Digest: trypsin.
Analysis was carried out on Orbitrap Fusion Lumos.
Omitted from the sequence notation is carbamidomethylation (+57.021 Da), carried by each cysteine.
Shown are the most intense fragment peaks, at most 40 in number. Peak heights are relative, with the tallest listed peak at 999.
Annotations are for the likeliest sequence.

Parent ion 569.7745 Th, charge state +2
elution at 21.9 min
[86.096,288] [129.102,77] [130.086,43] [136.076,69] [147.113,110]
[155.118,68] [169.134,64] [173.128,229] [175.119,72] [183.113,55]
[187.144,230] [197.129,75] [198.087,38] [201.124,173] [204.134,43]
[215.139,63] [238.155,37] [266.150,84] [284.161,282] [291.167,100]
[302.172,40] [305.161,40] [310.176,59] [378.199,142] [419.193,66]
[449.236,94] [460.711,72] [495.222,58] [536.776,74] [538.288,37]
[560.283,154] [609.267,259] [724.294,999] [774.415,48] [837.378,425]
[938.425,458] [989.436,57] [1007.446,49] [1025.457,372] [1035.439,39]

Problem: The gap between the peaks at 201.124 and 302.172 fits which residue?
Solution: gap=101.048; residue=threonine (T); residue mass=101.048

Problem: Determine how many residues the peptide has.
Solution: It has 11 residues.

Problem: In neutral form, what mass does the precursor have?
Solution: Mass (neutral) 1137.534 Da, computed as (m/z − 1.00728) × 2.

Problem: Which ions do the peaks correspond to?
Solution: 147.113: y1 +K | 204.134: y2 +G | 291.167: y3 +S | 378.199: y4 +S | 449.236: y5 +A | 609.267: y6 +C | 724.294: y7 +D | 837.378: y8 +I | 419.193: y8(2+) | 938.425: y9 +T | 1025.457: y10 +S | 201.124: b2 +LS | 302.172: b3 +T | 129.102: y1-H2O | 130.086: y1-NH3 | 460.711: y9-H2O(2+) | 1007.446: y10-H2O | 183.113: b2-H2O | 284.161: b3-H2O | 173.128: a2 | 187.144: TI-CO internal | 197.129: TI-H2O internal | 215.139: TI internal | 86.096: imm. L/I

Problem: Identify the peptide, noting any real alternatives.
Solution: LSTIDCASSGK 99%

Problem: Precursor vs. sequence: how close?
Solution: The error is +0.8 ppm, given a calculated m/z of 569.7741.

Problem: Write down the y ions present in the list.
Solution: y1, y2, y3, y4, y5, y6, y7, y8, y9 and y10.